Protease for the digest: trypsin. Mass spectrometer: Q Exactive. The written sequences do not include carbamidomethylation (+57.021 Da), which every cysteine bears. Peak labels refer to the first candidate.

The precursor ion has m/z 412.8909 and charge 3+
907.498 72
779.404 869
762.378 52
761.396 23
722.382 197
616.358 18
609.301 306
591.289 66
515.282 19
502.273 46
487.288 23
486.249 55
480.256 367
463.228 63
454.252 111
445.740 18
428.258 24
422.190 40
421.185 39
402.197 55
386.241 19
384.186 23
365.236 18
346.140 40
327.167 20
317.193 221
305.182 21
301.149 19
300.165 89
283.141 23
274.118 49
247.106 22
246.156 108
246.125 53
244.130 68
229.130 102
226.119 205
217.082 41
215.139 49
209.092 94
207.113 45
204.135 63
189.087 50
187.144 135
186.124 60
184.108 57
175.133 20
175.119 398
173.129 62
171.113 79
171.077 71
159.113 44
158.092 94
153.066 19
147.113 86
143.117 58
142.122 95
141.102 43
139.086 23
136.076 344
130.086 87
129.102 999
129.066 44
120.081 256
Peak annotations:
ion	m/z
y1 +R	175.119
y2 +A	246.156
y3 +A	317.193
y4 +Y	480.256
y5 +E	609.301
y6 +L	722.382
y7 +G	779.404
y8 +K	907.498
y8(2+)	454.252
b2 +IT	215.139
b5 +DKG	515.282
y1-NH3	158.092
y2-NH3	229.130
y3-NH3	300.165
y4-NH3	463.228
y5-H2O	591.289
y7-H2O	761.396
y7-NH3	762.378
y8-NH3(2+)	445.740
a2	187.144
a5	487.288
internal GL-CO	143.117
internal GL	171.113
internal KG	186.124
internal TD-CO	189.087
internal TD	217.082
internal DK	244.130
internal DKG	301.149
internal TDKG	402.197
immonium Y	136.076
Rank 1: ITDKGLEYAAR
Estimated probability: 99%
Mods: none | Elemental formula: C54H89N15O18 | Theoretical neutral mass: 1235.6510 Da | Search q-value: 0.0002 | Measured neutral mass: 1235.651 Da | Order taken from the database: I1-T2